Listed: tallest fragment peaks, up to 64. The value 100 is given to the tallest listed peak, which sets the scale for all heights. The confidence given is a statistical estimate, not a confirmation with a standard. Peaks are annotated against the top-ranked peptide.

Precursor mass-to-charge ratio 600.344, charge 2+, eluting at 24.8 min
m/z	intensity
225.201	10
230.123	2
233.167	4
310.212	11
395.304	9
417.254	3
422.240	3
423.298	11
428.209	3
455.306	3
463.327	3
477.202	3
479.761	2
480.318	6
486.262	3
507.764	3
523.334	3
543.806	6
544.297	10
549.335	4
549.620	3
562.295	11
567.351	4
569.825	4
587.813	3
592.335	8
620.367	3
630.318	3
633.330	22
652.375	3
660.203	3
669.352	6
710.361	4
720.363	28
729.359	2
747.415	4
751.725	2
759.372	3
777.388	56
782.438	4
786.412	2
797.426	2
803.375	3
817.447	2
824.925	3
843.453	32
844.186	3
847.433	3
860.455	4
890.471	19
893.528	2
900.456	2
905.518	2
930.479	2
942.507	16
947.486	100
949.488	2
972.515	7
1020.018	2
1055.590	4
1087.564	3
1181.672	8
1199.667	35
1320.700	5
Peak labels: 310.212 -> b3+ | 395.304 -> a4+ | 423.298 -> b4+ | 480.318 -> b5+ | 549.335 -> b6-H2O+ | 562.295 -> y6+ | 567.351 -> b6+ | 620.367 -> b7-H2O+ | 633.330 -> y7+ | 720.363 -> y8+ | 759.372 -> y9-H2O+ | 777.388 -> y9+ | 782.438 -> b9+ | 890.471 -> y10+ | 947.486 -> y11+ | 1199.667 -> precursor+
Candidate: (+26.02)-LLGLGSASGSVGR, 0.85
Mods: an acetaldehyde adduct on the N-terminus
Calculated monoisotopic mass: 1198.6670 Da
Bonds covered: 7 of 12
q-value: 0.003
Precursor neutral mass: 1198.673 Da

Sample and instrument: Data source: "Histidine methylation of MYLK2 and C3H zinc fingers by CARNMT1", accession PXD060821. The study covers Caenorhabditis elegans and Homo sapiens. Sample conditions: strain: Flp-In T-REx 293 (HEK293-derived). Proteolysis was carried out with trypsin. Run on timsTOF Pro.